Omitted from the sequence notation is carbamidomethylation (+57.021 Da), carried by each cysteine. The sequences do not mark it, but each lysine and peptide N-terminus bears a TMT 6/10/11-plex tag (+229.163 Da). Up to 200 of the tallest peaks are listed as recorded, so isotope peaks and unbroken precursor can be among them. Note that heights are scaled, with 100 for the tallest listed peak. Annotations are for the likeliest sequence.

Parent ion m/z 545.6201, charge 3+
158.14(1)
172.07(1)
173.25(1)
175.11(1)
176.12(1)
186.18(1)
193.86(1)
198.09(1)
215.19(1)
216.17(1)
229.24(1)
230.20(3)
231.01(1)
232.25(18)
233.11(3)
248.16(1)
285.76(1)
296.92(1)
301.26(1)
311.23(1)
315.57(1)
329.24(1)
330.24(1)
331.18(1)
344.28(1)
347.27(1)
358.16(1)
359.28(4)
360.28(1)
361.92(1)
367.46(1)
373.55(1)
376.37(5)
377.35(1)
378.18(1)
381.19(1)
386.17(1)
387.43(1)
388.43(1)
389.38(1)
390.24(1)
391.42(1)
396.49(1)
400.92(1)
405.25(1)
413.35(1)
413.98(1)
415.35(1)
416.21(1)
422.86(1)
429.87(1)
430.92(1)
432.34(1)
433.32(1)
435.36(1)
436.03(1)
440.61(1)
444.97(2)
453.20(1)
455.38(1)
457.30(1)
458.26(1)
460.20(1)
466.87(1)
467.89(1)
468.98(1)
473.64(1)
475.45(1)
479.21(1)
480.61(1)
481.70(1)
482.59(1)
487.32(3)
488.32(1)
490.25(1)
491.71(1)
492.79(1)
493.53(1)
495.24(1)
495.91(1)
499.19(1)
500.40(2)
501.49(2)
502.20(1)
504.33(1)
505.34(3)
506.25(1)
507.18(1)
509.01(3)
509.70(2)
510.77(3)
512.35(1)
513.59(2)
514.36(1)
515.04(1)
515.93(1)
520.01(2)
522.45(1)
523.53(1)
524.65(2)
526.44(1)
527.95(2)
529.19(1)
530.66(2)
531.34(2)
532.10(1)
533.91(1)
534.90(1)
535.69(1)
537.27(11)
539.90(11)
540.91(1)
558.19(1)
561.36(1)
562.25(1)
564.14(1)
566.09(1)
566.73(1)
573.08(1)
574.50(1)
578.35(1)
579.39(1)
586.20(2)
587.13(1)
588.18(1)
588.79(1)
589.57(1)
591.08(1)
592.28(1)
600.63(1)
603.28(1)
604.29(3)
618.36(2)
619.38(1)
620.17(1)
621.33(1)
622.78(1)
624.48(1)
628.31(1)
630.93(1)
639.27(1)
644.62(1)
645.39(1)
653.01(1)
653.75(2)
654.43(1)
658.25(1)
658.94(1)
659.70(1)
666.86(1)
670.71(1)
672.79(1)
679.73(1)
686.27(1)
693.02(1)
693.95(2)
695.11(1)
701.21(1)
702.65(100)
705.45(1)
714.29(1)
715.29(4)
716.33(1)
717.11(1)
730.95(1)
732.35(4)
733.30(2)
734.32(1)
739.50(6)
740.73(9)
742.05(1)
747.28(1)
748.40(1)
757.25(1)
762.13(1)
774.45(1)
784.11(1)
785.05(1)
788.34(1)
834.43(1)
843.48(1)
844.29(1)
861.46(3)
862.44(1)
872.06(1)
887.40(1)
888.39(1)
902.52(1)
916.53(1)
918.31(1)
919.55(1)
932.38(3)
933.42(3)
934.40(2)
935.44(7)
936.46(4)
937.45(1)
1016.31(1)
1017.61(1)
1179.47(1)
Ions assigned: 232.25: y2 +GR, 618.36: y6, 861.46: y8 +NE, 359.28: b4(2+), 509.70: b7(2+) +GNE, 702.65: b11(2+), 539.90: p-H2O(3+), 619.38: y6 iso1, 862.44: y8 iso1
ID: RAYPGNEGTIDGR
Est. probability: 0.99
Modifications: only the fixed ones
Molecular formula: C66[13C]4H112N21[15N]O23
Mass error: +0.6 ppm
Intensity explained: 45%
Order taken from the database: R1-P4, N6-E7, G8-D11, G12-R13

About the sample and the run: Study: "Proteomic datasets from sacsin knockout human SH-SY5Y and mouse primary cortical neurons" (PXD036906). Sample organism: Mus musculus. Proteolytic enzyme: trypsin. Peptide fragmentation: CID. MS2 resolution: low (0.5 m/z tolerance).